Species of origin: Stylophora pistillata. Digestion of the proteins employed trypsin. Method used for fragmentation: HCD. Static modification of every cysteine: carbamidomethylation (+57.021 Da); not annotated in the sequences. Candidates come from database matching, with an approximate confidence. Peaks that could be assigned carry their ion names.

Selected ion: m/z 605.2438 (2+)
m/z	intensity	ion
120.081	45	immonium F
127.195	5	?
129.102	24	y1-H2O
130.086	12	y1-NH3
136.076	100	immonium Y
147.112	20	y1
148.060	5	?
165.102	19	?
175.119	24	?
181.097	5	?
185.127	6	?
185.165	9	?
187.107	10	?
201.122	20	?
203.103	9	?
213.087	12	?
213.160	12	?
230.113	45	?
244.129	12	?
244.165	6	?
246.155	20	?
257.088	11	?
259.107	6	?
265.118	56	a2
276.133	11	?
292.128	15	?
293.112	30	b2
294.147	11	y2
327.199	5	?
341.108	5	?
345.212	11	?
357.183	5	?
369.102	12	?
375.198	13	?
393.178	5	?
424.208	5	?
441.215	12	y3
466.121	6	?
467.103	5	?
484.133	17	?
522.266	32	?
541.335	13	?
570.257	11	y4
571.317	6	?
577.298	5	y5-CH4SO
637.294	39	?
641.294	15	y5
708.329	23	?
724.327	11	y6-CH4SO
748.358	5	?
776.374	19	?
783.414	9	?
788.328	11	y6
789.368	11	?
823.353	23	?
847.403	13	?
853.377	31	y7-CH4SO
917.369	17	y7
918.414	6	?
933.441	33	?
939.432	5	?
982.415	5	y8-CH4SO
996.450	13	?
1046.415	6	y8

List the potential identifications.
YEEM(ox)AEFM(ox)K, probability 99%

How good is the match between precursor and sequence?
The theoretical m/z is 605.2438, which gives an error of +0.1 ppm.

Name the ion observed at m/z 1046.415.
m/z 1046.415 is assigned as y8, that is, the last 8 residues (EEMAEFMK), charge 1+.

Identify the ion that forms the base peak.
m/z 136.076 is due to immonium Y, that is, the immonium ion of tyrosine.